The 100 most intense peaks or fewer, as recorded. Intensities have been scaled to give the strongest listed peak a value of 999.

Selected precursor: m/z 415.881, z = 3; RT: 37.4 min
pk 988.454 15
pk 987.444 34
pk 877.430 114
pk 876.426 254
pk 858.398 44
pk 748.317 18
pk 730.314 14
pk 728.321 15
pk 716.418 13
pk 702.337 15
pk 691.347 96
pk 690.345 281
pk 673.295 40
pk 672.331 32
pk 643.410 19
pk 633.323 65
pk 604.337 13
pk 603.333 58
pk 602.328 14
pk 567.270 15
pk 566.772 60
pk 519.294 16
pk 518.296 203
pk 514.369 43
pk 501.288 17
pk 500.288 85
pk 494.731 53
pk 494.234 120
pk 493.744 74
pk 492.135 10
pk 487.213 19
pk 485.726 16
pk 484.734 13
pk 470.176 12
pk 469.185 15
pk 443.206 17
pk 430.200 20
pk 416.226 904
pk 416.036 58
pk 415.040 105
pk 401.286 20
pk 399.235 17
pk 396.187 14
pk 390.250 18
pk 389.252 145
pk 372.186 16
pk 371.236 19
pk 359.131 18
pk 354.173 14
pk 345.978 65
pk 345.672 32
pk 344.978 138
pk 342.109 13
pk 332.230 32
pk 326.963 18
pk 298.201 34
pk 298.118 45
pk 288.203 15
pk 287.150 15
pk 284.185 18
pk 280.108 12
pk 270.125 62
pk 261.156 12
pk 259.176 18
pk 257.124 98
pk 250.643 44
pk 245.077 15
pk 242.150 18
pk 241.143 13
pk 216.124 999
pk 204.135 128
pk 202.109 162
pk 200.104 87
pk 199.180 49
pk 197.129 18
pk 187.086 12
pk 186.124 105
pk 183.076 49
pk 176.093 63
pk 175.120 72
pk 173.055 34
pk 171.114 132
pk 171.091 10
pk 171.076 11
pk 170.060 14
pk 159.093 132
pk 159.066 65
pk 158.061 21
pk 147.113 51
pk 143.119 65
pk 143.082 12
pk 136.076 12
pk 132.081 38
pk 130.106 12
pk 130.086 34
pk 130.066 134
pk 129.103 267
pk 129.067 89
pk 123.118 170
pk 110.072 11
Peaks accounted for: 690.345 (y7+) | 129.103 (y1-H2O+) | 876.426 (y8+) | 518.296 (y5+) | 389.252 (y4+) | 159.093 (imm W) | 171.114 (b2+) | 204.135 (y2+) | 494.234 (y9-NH3++) | 877.430 (y8+ 13C) | 186.124 (y2-H2O+) | 257.124 (internal GAQ) | 691.347 (y7+ 13C) | 500.288 (y5-H2O+) | 493.744 (y9-H2O++) | 633.323 (y6+) | 143.119 (a2+) | 566.772 (y11++) | 147.113 (y1+) | 250.643 (y5-H2O++) | 858.398 (y8-H2O+) | 130.086 (y1-NH3+) | 987.444 (y9-NH3+) | 332.230 (y3+) | 345.672 (y7++) | 672.331 (y7-H2O+) | 430.200 (y8-NH3++) | 242.150 (b3+) | 501.288 (y5-H2O+ 13C) | 443.206 (internal GAQW) | 519.294 (y5+ 13C) | 372.186 (internal EGKG) | 567.270 (y11++ 13C) | 988.454 (y9-NH3+ 13C) | 130.106 (y1-H2O+ 13C)
Possible sequences:
1. LGAQWGDEGKGK (secure, 99%)
Modifications: none
Calculated mass: 1244.6149 Da
Explained intensity: 41%

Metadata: The sample material stems from Homo sapiens. Fragmentation by HCD.